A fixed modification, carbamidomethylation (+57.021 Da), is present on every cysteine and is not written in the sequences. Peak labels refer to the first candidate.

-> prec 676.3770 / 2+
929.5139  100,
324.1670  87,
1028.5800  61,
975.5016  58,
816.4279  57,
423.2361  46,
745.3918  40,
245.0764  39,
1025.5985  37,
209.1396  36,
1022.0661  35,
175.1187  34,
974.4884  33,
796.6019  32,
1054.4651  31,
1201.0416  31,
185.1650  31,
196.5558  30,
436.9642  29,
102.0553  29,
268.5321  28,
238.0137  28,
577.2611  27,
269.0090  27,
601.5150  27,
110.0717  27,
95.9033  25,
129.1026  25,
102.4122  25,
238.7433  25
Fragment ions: [(175.1187, "y1"), (745.3918, "y7"), (816.4279, "y8"), (929.5139, "y9"), (1028.5800, "y10"), (324.1670, "b3"), (423.2361, "b4"), (110.0717, "immonium H")]
Leading candidate: VSHVLASLQAGNR
Match confidence: good
Mods: none; Monoisotopic mass: 1350.7368 Da; Protein match: Talin 1 (TLN1, A0A671YKR0); Residues: 1963-1975; Neutral mass: 1350.739 Da; Residues whose order the peaks leave open: V1-H3, S7-N12

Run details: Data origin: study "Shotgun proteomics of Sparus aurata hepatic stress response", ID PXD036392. Sample source (organism): Sparus aurata. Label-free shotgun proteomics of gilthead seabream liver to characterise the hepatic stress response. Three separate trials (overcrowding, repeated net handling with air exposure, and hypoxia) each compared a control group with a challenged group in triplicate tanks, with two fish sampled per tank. Experimental condition: material: liver; trial: overcrowding; time: 54 days. The digesting enzyme was trypsin. Source instrument: Q Exactive.